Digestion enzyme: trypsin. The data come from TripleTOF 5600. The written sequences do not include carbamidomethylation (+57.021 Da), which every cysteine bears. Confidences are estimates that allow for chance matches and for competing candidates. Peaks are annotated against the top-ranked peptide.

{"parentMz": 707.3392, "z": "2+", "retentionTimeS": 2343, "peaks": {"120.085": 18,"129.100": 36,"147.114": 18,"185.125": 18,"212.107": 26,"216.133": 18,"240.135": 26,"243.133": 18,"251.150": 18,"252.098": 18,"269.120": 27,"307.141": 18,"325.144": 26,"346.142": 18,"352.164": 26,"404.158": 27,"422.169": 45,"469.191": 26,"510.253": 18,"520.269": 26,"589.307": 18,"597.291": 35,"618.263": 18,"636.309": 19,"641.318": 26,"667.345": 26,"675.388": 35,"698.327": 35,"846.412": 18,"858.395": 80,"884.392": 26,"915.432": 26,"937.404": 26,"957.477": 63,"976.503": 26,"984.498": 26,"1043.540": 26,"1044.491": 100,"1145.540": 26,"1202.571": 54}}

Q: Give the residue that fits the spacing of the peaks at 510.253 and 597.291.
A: A gap of 87.038 fits serine (S), residue mass 87.032.

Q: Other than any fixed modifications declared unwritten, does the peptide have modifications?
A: No, nothing to report.

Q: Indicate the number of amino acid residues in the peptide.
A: It has 13 residues.

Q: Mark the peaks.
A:
- y1, 147.11
- y4, 510.25
- y5, 597.29
- y7, 858.40
- y8, 957.48
- y9, 1044.49
- y10, 1145.54
- y11, 1202.57
- b3, 269.12
- y1-H2O, 129.10
- y2-H2O, 216.13
- y12-H2O++, 641.32
- b3-NH3, 252.10
- b4-H2O, 352.16
- parent-H2O++, 698.33

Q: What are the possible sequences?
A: {"NPGTSVNFSEFSK": 0.99}

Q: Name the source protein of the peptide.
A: High mobility group protein B2 (LOC109096106, A0A8C1WFL2), residues 52 to 64 (other genes whose proteins hold it: 4).

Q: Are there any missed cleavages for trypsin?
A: None were missed.

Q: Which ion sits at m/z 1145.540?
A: m/z 1145.540 is labelled y10, which refers to the last 10 residues (TSVNFSEFSK), charge 1+.

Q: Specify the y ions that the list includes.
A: y1, y4, y5, y7, y8, y9, y10 and y11.